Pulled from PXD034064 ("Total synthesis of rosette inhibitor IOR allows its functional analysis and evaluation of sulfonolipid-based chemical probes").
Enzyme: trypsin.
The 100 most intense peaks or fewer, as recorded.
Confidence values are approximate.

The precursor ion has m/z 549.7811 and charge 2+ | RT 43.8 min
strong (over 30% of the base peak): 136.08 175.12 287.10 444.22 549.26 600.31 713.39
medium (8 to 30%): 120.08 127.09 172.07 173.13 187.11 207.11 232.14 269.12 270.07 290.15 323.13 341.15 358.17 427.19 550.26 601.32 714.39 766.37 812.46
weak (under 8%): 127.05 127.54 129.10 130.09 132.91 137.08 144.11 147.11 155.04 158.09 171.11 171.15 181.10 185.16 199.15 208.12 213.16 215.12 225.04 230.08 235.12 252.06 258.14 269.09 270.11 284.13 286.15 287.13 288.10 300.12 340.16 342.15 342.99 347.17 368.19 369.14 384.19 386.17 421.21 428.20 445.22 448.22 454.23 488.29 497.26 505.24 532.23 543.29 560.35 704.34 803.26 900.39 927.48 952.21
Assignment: GNDVIGVPGDR
Est. probability: 99%
Alternatives: none close
Mods: none
Elemental formula: C45H75N15O17
Calculated monoisotopic mass: 1097.5465 Da
Mass error: +1.0 ppm
Explained intensity: 50%
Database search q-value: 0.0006
Taxon: Salpingoeca rosetta
Neutral mass: 1097.548 Da
Order not fixed by the main ion series: G1-N2, G9-D10
Peak annotations: 155.04 [b2-17] | 158.09 [y1-17] | 171.11 [internal IG] | 172.07 [b2] | 175.12 [y1] | 185.16 [internal VI-28] | 213.16 [internal VI] | 230.08 [internal ND] | 269.09 [b3-18] | 270.07 [b3-17] | 270.11 [internal PGD] | 287.10 [b3] | 288.10 [b3 M+1] | 347.17 [y3] | 358.17 [a4] | 369.14 [b4-17] | 386.17 [b4] | 427.19 [y4-17] | 428.20 [y4-17 M+1] | 444.22 [y4] | 445.22 [y4 M+1] | 543.29 [y5] | 600.31 [y6] | 601.32 [y6 M+1] | 713.39 [y7] | 714.39 [y7 M+1] | 812.46 [y8]